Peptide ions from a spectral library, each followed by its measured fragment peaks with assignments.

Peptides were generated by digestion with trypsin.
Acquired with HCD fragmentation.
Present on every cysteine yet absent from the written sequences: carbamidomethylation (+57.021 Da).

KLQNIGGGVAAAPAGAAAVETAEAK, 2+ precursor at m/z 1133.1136
* 179.048 -> 9
* 205.524 -> 9
* 218.149 -> 16 (y2)
* 240.093 -> 9
* 273.208 -> 9
* 439.225 -> 11
* 467.263 -> 16 (b4-NH3)
* 519.279 -> 16 (y5)
* 569.376 -> 16 (a5)
* 597.371 -> 24 (b5)
* 608.841 -> 10
* 621.801 -> 11
* 648.322 -> 19 (y6)
* 654.396 -> 11 (b6)
* 667.334 -> 11
* 747.377 -> 12 (y7)
* 818.412 -> 12 (y8)
* 867.505 -> 16 (b9)
* 889.471 -> 12 (y9)
* 938.545 -> 25 (b10)
* 1009.581 -> 27 (b11)
* 1039.517 -> 14
* 1080.614 -> 61 (b12)
* 1124.618 -> 12 (p-NH3²⁺)
* 1185.608 -> 100 (y13)
* 1197.323 -> 13
* 1256.655 -> 32 (y14)
* 1327.683 -> 30 (y15)
* 1398.728 -> 38 (y16)
* 1519.853 -> 12
* 1668.868 -> 60 (y20)
* 1669.844 -> 32
* 1886.553 -> 11
Estimated confidence: very high, 99%

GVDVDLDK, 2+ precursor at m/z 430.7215
* 98.984 -> 19
* 110.071 -> 5
* 129.102 -> 100 (a2)
* 130.086 -> 8 (y1-NH3)
* 136.076 -> 23
* 143.118 -> 14
* 147.112 -> 29 (y1)
* 157.097 -> 13 (b2)
* 171.112 -> 12
* 173.128 -> 14
* 187.107 -> 9
* 208.954 -> 10
* 215.099 -> 7
* 260.196 -> 33
* 262.139 -> 14 (y2)
* 330.129 -> 18 (internal-DVD)
* 342.017 -> 7
* 360.029 -> 9
* 361.027 -> 12
* 375.219 -> 11 (y3)
* 490.251 -> 8 (y4)
* 581.305 -> 10 (b6-H2O)
* 589.326 -> 7 (y5)
* 704.345 -> 23 (y6)
Estimated confidence: very high, 99%

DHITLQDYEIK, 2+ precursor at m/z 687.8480
* 147.113 -> 18 (y1)
* 215.138 -> 7 (internal-IT)
* 225.099 -> 12 (a2)
* 235.081 -> 8 (b2-H2O)
* 236.068 -> 9
* 251.151 -> 6 (internal-HI)
* 253.093 -> 100 (b2)
* 259.093 -> 9
* 260.197 -> 15 (y2)
* 265.121 -> 7
* 356.071 -> 5
* 360.029 -> 7
* 361.030 -> 7
* 366.178 -> 26 (b3)
* 392.105 -> 7
* 467.224 -> 7 (b4)
* 669.255 -> 24
* 795.387 -> 10 (y6)
* 823.397 -> 7 (b7)
* 1009.526 -> 24 (y8)
* 1010.516 -> 7
* 1115.524 -> 8
* 1122.596 -> 16 (y9)
Estimated confidence: very high, 99%

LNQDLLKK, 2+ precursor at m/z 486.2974
* 102.055 -> 9
* 110.071 -> 16
* 112.050 -> 13
* 120.080 -> 24
* 129.102 -> 52 (y1-H2O)
* 130.086 -> 15 (y1-NH3)
* 133.060 -> 11
* 136.076 -> 22
* 147.113 -> 25 (y1)
* 161.002 -> 53
* 183.113 -> 13
* 186.079 -> 7
* 199.180 -> 16
* 215.139 -> 26
* 221.006 -> 23
* 227.176 -> 7
* 228.135 -> 14 (b2)
* 242.185 -> 13
* 243.134 -> 22
* 267.426 -> 7
* 275.208 -> 17 (y2)
* 314.992 -> 100
* 355.207 -> 17
* 358.136 -> 15 (internal-NQD)
* 364.593 -> 8
* 408.979 -> 19
* 471.219 -> 14 (b4)
* 615.308 -> 7
* 616.399 -> 13 (y5)
* 727.428 -> 19 (y6-NH3)
* 728.410 -> 15
* 729.391 -> 14
* 744.455 -> 19 (y6)
* 746.363 -> 16
* 841.480 -> 11 (y7-NH3)
* 858.496 -> 30 (y7)
* 859.453 -> 8
Estimated confidence: very high, 99%